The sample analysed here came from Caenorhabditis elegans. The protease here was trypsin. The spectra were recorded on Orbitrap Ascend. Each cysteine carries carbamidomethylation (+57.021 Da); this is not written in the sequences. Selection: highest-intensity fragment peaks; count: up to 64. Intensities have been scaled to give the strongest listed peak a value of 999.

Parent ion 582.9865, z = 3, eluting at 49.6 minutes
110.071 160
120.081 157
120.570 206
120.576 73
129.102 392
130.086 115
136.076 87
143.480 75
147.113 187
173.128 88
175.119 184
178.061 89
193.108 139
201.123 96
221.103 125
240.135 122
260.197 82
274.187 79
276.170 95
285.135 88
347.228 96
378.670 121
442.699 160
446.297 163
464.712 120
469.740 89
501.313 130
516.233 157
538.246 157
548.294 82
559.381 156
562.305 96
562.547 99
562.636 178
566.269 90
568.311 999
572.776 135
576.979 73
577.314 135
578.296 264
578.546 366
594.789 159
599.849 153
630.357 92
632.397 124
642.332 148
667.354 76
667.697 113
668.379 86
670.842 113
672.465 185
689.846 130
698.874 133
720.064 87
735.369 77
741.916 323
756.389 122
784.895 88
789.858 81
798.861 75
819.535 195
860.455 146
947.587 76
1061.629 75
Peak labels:
| m/z | ion |
|---|---|
| 147.113 | y1 |
| 260.197 | y2 |
| 347.228 | y3 |
| 446.297 | y4 |
| 559.381 | y5 |
| 672.465 | y6 |
| 819.535 | y7 |
| 947.587 | y8 |
| 1061.629 | y9 |
| 599.849 | y10++ |
| 668.379 | y11++ |
| 741.916 | y12++ |
| 464.712 | b7++ |
| 538.246 | b8++ |
| 594.789 | b9++ |
| 129.102 | y1-H2O |
| 130.086 | y1-NH3 |
| 735.369 | b12-H2O++ |
| 576.979 | prec-H2O+++ |
| 577.314 | prec-NH3+++ |
| 110.071 | immonium H |
| 120.081 | immonium F |
Best match: (+26.02)-THFHHNQFIIVSLK
ID confidence: possible
Other possibilities: none
Measured neutral mass: 1745.938 Da